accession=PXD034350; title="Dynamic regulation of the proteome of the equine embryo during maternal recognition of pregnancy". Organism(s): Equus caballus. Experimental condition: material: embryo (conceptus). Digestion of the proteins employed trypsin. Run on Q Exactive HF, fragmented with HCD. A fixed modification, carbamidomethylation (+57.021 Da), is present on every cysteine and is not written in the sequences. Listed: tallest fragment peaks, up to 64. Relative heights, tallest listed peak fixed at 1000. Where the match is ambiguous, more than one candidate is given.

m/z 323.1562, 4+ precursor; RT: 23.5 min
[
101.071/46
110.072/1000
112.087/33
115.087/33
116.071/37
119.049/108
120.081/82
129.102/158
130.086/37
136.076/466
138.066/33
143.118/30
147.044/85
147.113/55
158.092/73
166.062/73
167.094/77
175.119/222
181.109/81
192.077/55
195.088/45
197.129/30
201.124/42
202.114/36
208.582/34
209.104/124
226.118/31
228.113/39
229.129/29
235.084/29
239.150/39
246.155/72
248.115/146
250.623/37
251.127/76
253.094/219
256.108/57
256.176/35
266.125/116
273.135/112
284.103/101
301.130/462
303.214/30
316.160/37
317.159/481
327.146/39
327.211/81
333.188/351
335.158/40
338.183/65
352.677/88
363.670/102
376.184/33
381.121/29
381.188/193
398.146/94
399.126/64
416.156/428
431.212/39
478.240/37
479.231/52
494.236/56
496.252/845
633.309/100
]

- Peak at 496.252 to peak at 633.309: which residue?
  A residue mass of 137.059, that of histidine (H), matches the observed gap of 137.057.

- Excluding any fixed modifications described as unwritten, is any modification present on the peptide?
  No modifications to list.

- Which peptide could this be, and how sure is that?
  YHDLGAHYSAR (prob. 99%)

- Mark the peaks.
  110.072: imm. H; 112.087: imm. R-NH3; 136.076: imm. Y; 158.092: y1-NH3; 175.119: y1; 181.109: internal AH-CO; 208.582: b3^2; 209.104: internal AH; 229.129: y2-NH3; 246.155: y2; 253.094: internal HD; 266.125: internal GAH; 273.135: a2; 301.130: b2; 316.160: y3-NH3; 317.159: y5^2; 333.188: y3; 352.677: y6^2; 376.184: y10^3; 381.188: y7^2; 398.146: b3-H2O; 416.156: b3; 478.240: y4-H2O; 496.252: y4; 633.309: y5

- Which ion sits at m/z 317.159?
  That peak, m/z 317.159, is y5^2: the last 5 residues (HYSAR), charge 2+.

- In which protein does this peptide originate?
  NADH dehydrogenase [ubiquinone] 1 beta subcomplex subunit 10 (NDUFB10, F6W720), residues 137 to 147.

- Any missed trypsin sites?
  None.

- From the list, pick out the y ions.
  y1, y2, y3, y4, y5, y6, y7 and y10.